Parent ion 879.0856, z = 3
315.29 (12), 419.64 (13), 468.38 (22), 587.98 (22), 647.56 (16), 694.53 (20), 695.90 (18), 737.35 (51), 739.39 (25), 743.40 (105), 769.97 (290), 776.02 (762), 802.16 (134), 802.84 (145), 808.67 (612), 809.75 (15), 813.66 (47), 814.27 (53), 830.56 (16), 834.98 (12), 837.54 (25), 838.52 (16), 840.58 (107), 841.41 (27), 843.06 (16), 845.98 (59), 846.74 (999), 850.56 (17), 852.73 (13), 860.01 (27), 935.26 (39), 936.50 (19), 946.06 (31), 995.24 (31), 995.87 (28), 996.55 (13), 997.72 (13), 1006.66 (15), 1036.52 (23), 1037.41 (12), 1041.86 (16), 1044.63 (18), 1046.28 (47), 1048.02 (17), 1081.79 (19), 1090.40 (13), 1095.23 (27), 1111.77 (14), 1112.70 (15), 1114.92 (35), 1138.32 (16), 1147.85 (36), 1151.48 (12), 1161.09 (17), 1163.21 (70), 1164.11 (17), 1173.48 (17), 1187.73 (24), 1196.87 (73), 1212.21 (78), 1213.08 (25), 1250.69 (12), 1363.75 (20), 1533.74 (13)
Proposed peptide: LVPHTVASQSEVDVAS[+79.9663]PVS[+79.9663]EKAPK (confident)
Formula: C108H181N29O43P2; Intensity explained: 75%; Backbone bonds with an ion: 5 of 23
Annotation:
739.39: y6+
935.26: y8+ +PV
468.38: y8++
1095.23: y20++
1212.21: y22++ +PH
1363.75: b13+
837.54: y8-H3PO4+
587.98: y11-H3PO4++
946.06: y18-H3PO4++
995.87: y19-H3PO4++
1046.28: y20-H3PO4++
1114.92: y21-H3PO4++
769.97: y21-H2O+++
1163.21: y22-H3PO4++
802.16: b16-H3PO4++
1147.85: b22-H3PO4++
1187.73: b22-H2O++
743.40: y21-H3PO4+++ or y13++
776.02: y21+++ or y22-H3PO4+++
808.67: y14++ or y22+++
846.74: precursor-H3PO4+++

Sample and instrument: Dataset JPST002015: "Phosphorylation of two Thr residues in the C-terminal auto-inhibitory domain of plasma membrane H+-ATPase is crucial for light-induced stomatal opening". The biological source of the sample is Arabidopsis thaliana. Experimental condition: material: guard cell protoplasts; extract: phosphopeptides (HAMMOC enrichment). Enzyme: trypsin. Source instrument: LTQ Orbitrap. Expect fragment mass errors of up to 0.5 m/z.